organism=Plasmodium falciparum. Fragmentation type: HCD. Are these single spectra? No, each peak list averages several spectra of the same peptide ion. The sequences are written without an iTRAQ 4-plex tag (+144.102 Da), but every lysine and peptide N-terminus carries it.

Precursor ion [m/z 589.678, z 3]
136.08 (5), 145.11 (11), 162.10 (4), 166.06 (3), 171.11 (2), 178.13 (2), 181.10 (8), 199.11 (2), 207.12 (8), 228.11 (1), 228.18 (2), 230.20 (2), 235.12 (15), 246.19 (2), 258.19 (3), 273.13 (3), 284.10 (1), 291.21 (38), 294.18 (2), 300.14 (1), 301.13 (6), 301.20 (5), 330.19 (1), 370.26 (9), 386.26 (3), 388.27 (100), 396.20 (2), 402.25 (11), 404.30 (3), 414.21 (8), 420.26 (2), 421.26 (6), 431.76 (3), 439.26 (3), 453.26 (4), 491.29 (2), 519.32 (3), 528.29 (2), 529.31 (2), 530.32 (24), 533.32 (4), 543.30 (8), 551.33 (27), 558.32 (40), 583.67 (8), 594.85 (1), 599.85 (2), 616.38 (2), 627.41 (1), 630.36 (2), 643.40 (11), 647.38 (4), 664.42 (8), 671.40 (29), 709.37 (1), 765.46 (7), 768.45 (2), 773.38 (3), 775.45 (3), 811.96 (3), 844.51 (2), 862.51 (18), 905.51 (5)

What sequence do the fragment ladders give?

With a charge of 3+, the precursor at m/z 589.678 amounts to 1766.012 Da as a neutral molecule.

y series, C-terminal residue first, counted from water plus a proton (19.018):
y1 291.21: +272.19 = K(+144.10)
y2 388.27: +97.06 = P
y3 551.33: +163.06 = Y
y4 664.42: +113.09 = L/I
y5 765.46: +101.04 = T
y6 862.51: +97.05 = P
Whole peptide (MH+) minus the last y ion: 904.51 = a stretch that the mass alone does not identify

b series from the N-terminal end, starting value H+ (1.007):
b1 258.19: +257.18 = L/I with the terminal +144.10
b2 421.26: +163.07 = Y
b3 558.32: +137.06 = H
b4 671.40: +113.08 = L/I
b5 768.45: +97.05 = P
b6 905.51: +137.06 = H

This spectrum was matched to LYHLPHPTIYPK, which has a computed mass of 1766.012 Da. The masses do not tell L from I, so that choice is not read from the ladders.

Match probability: 99%
Fragment assignments:
imm Y: 136.08
intact tag: 145.11
int. PT-CO: 171.11
int. PT-H2O: 181.10
int. PT: 199.11
int. PH-CO: 207.12
a1+: 230.20
int. PH: 235.12
b1+: 258.19
int. YH-CO: 273.13
y1+: 291.21
int. YH: 301.13
y2-H2O+: 370.26
y2+: 388.27
int. YHL: 414.21
b2+: 421.26
y6++: 431.76
b6++: 453.26
y7-H2O++: 491.29
a3+: 530.32
y3-H2O+: 533.32
b8-H2O++: 543.30
y3+: 551.33
b3+: 558.32
precursor-H2O+++: 583.67
b9-H2O++: 599.85
a4+: 643.40
y4-NH3+: 647.38
y4+: 664.42
b4+: 671.40
int. PHPTIY: 709.37
y5+: 765.46
b5+: 768.45
y6-H2O+: 844.51
y6+: 862.51
b6+: 905.51